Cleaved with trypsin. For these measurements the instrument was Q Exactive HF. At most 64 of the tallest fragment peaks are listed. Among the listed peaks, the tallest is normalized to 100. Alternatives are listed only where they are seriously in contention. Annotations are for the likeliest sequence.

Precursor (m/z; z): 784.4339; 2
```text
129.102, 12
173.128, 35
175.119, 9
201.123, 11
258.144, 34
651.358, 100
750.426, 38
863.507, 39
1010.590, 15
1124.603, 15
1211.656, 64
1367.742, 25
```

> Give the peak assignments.
651.358 (y5), 1211.656 (y10), 863.507 (y7), 750.426 (y6), 173.128 (a2), 258.144 (b3), 1367.742 (y12), 1010.590 (y8), 201.123 (b2), 175.119 (y1)

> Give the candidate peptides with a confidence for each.
SIGVSNFLVPHLER
Chance of being right: 99%
Other contenders: n/a

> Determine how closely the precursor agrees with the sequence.
Referenced to the computed m/z of 784.4332, the error is +0.9 ppm.

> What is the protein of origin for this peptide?
2,5-diketo-D-gluconic acid reductase (RSA3_11940, A0A147F6A2, Microbacterium testaceum), residues 135 to 148; it is shared, with other genes numbering 5.

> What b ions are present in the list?
b2 and b3.